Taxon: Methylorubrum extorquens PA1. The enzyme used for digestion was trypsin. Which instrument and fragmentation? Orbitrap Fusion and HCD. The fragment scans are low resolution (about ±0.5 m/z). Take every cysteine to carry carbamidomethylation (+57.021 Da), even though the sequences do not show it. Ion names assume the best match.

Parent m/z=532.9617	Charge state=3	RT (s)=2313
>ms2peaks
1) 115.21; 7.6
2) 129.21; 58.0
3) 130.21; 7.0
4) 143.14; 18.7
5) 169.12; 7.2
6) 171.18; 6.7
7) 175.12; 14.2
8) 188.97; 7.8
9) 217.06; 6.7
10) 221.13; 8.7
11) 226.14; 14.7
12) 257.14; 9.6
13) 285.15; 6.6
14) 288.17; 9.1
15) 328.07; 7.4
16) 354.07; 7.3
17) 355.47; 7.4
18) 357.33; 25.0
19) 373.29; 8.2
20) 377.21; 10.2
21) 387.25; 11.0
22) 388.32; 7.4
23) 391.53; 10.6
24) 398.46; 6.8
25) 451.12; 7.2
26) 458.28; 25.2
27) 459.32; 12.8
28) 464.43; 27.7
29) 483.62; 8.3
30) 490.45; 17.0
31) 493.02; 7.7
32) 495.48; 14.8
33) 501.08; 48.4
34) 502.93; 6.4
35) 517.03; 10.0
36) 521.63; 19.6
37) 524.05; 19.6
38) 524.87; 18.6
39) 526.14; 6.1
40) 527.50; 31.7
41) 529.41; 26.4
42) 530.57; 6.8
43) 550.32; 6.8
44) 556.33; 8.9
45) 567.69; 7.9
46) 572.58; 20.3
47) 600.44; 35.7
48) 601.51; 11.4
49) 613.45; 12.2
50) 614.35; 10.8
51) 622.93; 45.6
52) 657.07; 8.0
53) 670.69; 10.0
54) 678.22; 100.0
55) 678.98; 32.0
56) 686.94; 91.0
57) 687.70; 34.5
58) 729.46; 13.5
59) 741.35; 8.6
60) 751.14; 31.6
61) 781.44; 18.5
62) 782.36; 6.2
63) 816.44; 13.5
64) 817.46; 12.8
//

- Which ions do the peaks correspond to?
  143.14 (a2), 171.18 (b2), 175.12 (y1), 257.14 (y2-17), 387.25 (y3), 391.53 (b8(2+)), 458.28 (y4), 490.45 (b10-18(2+)), 493.02 (y10(2+)), 529.41 (y5), 530.57 (y5 13C), 600.44 (y6), 601.51 (y6 13C), 613.45 (b6), 729.46 (y7), 781.44 (b8), 782.36 (b8 13C), 816.44 (y8)

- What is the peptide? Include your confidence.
  GIQKGEPASEAAALVR
Estimated probability: 99%

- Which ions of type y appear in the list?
  y1, y3, y4, y5, y6, y7, y8 and y10.